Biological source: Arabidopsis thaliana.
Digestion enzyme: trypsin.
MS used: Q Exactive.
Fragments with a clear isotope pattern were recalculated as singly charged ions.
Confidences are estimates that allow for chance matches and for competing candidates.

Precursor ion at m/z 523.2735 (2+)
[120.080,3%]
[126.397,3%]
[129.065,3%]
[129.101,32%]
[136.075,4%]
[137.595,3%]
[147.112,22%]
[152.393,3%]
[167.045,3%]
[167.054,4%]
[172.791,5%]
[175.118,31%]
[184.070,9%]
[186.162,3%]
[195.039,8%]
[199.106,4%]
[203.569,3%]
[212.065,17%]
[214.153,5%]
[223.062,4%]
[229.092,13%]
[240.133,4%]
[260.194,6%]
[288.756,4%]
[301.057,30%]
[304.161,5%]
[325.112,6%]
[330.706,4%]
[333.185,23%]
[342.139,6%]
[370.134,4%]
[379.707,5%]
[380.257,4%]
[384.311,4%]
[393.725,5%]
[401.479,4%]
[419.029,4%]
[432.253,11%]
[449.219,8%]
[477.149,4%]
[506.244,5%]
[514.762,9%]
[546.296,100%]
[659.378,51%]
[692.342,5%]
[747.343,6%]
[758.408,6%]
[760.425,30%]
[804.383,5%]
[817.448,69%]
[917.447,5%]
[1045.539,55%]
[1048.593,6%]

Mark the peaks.
175.12 [y1], 333.19 [y3], 432.25 [y4], 546.30 [y5], 659.38 [y6], 760.43 [y7], 817.45 [y8], 229.09 [b2], 212.07 [b2-NH3], 370.13 [b4-NH3], 514.76 [parent-NH3 2+]

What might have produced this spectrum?
NNGTINVSAR (prob. 0.99)

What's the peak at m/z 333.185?
At m/z 333.185: y3, corresponding to the last 3 residues (SAR), charge 1+.

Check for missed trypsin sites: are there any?
Zero missed sites.